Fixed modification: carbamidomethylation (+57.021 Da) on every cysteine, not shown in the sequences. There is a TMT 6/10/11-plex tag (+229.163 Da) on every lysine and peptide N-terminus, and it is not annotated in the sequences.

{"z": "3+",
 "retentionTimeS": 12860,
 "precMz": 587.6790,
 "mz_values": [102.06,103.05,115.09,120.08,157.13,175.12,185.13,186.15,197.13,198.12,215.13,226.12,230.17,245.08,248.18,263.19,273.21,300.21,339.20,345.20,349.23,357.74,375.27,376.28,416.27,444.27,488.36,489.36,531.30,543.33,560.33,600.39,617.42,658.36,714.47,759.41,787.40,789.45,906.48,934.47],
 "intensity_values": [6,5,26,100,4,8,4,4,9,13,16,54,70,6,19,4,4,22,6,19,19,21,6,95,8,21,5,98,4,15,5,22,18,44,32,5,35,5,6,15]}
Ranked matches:
  DVVDEFLPQLK [0.99]
Modifications: only the fixed ones; Molecular formula: C76[13C]8H135N15[15N]2O23; Theoretical neutral mass: 1760.0126 Da; Matched intensity: 83%; Bond coverage: 10 of 10; Cleavage: one end was not made by the enzyme; Residues whose order the peaks leave open: none
What each peak is: Imm-F (120.08), y2 (489.36), y1 (376.28), tag ion (230.17), internal PQ (226.12), b4 (658.36), b5 (787.40), y4 (714.47), y3-NH3 (600.39), y4 2+ (357.74), b2 (444.27), b1 (345.20), y4-NH3 2+ (349.23), y3 (617.42), b3 (543.33), b6 (934.47), internal PQ-CO (198.12), a2 (416.27), internal DE (245.08), Imm-E (102.06), a6 (906.48), internal LPQ (339.20), a5 (759.41)

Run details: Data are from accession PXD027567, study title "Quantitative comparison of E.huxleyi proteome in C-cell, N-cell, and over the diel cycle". The material is from Emiliania huxleyi. Enzyme used for proteolysis: trypsin. The instrument in this experiment was Q Exactive HF; ions were fragmented by HCD.